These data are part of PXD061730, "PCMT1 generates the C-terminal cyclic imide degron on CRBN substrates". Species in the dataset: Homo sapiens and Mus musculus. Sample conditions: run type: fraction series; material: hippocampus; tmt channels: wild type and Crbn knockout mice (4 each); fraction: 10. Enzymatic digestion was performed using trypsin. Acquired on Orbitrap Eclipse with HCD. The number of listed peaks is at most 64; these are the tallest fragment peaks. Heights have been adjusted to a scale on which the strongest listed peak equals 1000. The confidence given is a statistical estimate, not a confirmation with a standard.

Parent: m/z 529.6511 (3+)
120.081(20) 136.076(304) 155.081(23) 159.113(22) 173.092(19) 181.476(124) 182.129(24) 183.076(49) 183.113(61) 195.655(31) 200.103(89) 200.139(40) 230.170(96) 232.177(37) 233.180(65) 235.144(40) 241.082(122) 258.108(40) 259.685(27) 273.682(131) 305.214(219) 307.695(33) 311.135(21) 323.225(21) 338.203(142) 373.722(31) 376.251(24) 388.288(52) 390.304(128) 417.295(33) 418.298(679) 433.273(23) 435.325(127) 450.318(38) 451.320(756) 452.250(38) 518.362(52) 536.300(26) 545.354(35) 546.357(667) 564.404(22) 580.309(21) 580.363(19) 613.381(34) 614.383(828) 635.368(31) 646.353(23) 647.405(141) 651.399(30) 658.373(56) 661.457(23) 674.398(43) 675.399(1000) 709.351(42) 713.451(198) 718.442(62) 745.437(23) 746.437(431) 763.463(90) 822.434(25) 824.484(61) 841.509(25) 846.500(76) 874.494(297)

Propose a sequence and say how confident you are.
[TMTpro]-LQEAQVYK[TMTpro]
Estimated probability: 99%

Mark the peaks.
675.399 b3, 614.383 y2, 451.320 y1, 418.298 b1, 546.357 b2, 746.437 b4, 136.076 immonium Y, 874.494 b5, 305.214 intact tag, 713.451 y3, 647.405 a3, 390.304 a1, 200.103 int AQ, 846.500 a5, 718.442 a4, 824.484 y4-NH3, 658.373 b3-NH3, 518.362 a2, 258.108 int QE, 307.695 y2^2+, 841.509 y4

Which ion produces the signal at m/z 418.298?
The ion b1 accounts for m/z 418.298: the first residue (L), charge 1+.